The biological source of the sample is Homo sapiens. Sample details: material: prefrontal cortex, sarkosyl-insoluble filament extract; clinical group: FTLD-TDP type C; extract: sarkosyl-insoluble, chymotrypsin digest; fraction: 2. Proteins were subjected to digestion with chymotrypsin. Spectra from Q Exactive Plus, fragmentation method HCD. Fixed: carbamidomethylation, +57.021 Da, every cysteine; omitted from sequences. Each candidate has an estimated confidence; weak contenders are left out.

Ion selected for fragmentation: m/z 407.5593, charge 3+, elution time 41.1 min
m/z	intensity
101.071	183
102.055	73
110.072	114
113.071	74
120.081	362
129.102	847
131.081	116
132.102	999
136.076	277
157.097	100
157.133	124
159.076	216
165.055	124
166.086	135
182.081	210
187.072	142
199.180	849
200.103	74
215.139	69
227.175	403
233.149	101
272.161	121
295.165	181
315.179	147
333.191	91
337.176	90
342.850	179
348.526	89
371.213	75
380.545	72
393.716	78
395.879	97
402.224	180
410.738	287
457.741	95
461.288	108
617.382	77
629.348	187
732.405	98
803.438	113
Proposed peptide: KGFKGVDAQGTL (0.99)
Theoretical neutral mass: 1219.6561 Da; Explained intensity: 35%; Backbone bonds with an ion: 7 of 11; Specificity: one end was not made by the enzyme; Order not shown by the fragments: K1-F3, G5-V6, Q9-G10
Ion assignments:
132.10  y1
233.15  y2
333.19  b3
461.29  b4
617.38  b6
732.41  b7
803.44  b8
402.22  b8^2+
215.14  y2-18
272.16  y3-18
315.18  b3-18
393.72  b8-17^2+
457.74  b9-17^2+
101.07  Imm-Q
120.08  Imm-F